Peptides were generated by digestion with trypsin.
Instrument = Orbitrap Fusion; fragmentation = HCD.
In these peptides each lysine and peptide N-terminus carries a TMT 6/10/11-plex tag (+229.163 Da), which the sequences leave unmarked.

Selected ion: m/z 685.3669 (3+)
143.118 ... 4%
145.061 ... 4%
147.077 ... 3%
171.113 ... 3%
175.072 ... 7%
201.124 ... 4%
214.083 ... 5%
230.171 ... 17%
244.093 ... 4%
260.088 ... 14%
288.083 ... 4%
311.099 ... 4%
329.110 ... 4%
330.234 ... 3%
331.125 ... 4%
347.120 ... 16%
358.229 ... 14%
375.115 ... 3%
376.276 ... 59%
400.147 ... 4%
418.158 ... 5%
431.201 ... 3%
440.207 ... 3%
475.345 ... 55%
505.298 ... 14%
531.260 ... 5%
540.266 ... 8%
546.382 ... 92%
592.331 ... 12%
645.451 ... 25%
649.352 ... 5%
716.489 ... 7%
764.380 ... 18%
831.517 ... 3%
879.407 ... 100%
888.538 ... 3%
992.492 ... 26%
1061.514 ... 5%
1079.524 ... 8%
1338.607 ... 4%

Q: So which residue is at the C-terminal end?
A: The residue is lysine (K).

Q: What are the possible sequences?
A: QFSGDDISSGDAVAVK
Chance of being right: 0.99

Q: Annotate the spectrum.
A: b6 879.407 | y3 546.382 | y1 376.276 | y2 475.345 | b7 992.492 | y4 645.451 | b5 764.380 | tag ion 230.171 | int(SSGD) 347.120 | b1 358.229 | int(SGD) 260.088 | b2 505.298 | b3 592.331 | b8 1079.524 | int(SS) 175.072 | y5 716.489 | b8-H2O 1061.514 | b4 649.352 | int(SGDA) 331.125 | b11 1338.607 | int(AV-CO) 143.118 | int(SG) 145.061 | int(IS) 201.124 | int(GDD) 288.083 | int(GDA) 244.093 | int(AV) 171.113 | int(SGDD) 375.115 | int(SS-CO) 147.077 | y6 831.517 | y7 888.538 | a1 330.234

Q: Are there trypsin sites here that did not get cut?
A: Zero.